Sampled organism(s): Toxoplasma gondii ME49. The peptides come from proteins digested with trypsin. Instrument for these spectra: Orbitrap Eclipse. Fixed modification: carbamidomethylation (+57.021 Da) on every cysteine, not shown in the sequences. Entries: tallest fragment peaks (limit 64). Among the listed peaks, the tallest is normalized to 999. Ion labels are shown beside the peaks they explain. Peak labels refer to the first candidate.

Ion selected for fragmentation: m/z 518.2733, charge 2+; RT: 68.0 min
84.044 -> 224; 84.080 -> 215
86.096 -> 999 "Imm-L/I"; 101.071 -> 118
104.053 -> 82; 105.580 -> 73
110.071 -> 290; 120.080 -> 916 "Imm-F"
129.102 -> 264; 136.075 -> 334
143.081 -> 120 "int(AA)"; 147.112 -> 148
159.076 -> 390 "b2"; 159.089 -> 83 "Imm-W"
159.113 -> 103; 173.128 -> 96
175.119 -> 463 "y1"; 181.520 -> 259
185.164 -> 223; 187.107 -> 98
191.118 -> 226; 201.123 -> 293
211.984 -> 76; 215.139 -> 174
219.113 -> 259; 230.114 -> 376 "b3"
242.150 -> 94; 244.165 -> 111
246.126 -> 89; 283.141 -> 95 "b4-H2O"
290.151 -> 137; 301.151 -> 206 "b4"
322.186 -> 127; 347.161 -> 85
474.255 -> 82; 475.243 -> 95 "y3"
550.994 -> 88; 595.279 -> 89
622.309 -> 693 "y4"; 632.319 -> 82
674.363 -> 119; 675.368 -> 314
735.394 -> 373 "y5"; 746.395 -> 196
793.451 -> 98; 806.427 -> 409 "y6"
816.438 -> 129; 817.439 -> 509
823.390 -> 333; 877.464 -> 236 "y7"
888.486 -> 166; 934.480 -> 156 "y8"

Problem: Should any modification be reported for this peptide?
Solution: Modifications to report: none.

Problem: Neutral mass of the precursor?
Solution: (m/z − 1.00728) × 2 = 1034.532 Da.

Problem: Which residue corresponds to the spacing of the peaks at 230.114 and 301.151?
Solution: A gap of 71.037 fits alanine (A), residue mass 71.037.

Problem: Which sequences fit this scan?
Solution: TGAAIFNWR (confidence 99%)

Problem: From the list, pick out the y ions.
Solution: y1, y3, y4, y5, y6, y7 and y8.

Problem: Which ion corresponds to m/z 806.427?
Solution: Ion y6 is the peak at m/z 806.427: the last 6 residues (AIFNWR), charge 1+.